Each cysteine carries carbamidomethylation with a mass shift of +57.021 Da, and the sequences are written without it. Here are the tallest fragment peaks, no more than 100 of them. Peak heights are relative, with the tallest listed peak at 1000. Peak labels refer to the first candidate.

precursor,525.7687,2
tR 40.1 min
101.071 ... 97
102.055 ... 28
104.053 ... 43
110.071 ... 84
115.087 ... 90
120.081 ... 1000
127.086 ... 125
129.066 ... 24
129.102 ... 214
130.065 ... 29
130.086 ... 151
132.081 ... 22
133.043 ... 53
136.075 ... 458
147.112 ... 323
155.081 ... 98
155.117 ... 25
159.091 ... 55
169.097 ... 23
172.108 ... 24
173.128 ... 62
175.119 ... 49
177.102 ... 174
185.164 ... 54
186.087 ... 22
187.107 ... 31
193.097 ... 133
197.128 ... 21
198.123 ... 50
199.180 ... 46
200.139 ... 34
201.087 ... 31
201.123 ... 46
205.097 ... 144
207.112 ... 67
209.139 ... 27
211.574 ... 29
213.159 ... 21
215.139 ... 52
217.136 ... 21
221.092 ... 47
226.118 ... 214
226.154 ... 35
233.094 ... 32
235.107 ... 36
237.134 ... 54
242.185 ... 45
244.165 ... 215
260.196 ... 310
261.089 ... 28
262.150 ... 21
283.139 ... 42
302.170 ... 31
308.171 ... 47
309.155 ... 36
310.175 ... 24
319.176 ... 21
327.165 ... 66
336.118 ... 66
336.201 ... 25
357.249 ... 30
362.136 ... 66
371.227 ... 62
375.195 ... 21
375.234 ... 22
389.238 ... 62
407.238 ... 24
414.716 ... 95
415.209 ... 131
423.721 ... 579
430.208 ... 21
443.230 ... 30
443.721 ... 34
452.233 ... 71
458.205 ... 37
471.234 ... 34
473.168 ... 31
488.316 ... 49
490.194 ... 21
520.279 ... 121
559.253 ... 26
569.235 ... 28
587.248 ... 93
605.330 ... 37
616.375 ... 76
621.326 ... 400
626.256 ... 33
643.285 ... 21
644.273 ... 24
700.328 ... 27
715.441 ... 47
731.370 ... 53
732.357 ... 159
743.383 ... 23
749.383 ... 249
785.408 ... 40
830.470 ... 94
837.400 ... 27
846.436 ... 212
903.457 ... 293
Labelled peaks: y1 at 147.112, y2 at 260.196, y3 at 389.238, y4 at 520.279, y5 at 621.326, y6 at 749.383, y6^2 at 375.195, y7 at 846.436, y7^2 at 423.721, y8 at 903.457, y8^2 at 452.233, b2 at 205.097, b4 at 430.208, y1-H2O at 129.102, y1-NH3 at 130.086, y2-H2O at 242.185, y3-H2O at 371.227, y6-H2O at 731.370, y6-NH3 at 732.357, y7-H2O^2 at 414.716, y7-NH3^2 at 415.209, y8-H2O^2 at 443.230, y8-NH3^2 at 443.721, a2 at 177.102, internal GP-CO at 127.086, internal GP at 155.081, internal PQ-CO at 198.123, internal PQ at 226.118, internal TM at 233.094, internal ME at 261.089, internal GPQ at 283.139, internal PQT-H2O at 309.155, internal PQT at 327.165, internal TME at 362.136, internal PQTM at 458.205, internal QTME at 490.194, internal PQTME at 587.248, internal PQTMEL at 700.328, immonium Q at 101.071, immonium E at 102.055, immonium M at 104.053, immonium F at 120.081
Best match: FGPQTMELK 99%
PTMs: none; Precursor mass error: +1.2 ppm; Explained intensity: 67%; Backbone bonds with an ion: 8 of 8

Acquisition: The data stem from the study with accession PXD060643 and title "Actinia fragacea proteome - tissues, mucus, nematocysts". Biological source: Actinia fragacea. Sample conditions: material: nematocysts; extract: SDT buffer protein extract, trypsin digest. Digestion enzyme: trypsin. Measurements were performed with Q Exactive HF as the instrument.